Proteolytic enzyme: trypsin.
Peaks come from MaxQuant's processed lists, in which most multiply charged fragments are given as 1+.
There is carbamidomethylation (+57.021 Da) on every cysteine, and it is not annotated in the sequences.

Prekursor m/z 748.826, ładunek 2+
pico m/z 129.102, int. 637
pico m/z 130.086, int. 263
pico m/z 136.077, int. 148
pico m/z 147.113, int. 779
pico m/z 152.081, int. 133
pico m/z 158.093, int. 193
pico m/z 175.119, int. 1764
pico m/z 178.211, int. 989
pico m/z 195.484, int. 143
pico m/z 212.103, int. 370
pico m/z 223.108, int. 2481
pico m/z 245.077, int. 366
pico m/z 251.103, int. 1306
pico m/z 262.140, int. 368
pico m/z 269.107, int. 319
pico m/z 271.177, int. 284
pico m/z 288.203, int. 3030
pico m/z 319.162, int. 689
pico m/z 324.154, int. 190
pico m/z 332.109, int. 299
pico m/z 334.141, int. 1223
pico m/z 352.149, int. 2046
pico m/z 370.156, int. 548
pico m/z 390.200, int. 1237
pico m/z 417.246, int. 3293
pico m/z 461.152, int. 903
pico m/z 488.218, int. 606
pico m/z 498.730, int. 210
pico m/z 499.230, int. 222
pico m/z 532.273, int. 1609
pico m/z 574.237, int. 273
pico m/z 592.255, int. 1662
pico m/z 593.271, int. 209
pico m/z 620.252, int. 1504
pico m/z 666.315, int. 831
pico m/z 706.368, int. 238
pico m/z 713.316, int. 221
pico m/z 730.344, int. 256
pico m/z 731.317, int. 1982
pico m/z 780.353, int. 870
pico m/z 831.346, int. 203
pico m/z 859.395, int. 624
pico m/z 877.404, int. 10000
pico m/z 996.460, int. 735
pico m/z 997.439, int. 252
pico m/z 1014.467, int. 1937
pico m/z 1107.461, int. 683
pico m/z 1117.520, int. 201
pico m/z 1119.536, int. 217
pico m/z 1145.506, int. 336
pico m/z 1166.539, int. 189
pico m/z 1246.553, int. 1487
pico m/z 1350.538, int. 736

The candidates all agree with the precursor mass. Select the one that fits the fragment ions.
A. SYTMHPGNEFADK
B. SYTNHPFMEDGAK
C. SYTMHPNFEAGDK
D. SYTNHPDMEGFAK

C

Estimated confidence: very strong
Annotated peaks:
147.11 y1
262.14 y2
319.16 y3
390.20 y4
666.32 y6
780.35 y7
877.40 y8
1014.47 y9
1145.51 y10
1246.55 y11
251.10 b2
352.15 b3
620.25 b5
831.35 b7
1107.46 b9
1350.54 b12
129.10 y1-H2O
130.09 y1-NH3
859.40 y8-H2O
996.46 y9-H2O
997.44 y9-NH3
498.73 y9-H2O++
334.14 b3-H2O
223.11 a2
324.15 a3
592.26 a5
212.10 PN internal
269.11 MH internal
370.16 TMH internal
488.22 PNFE internal
136.08 imm. Y
499.23 y9-H2O++ 13C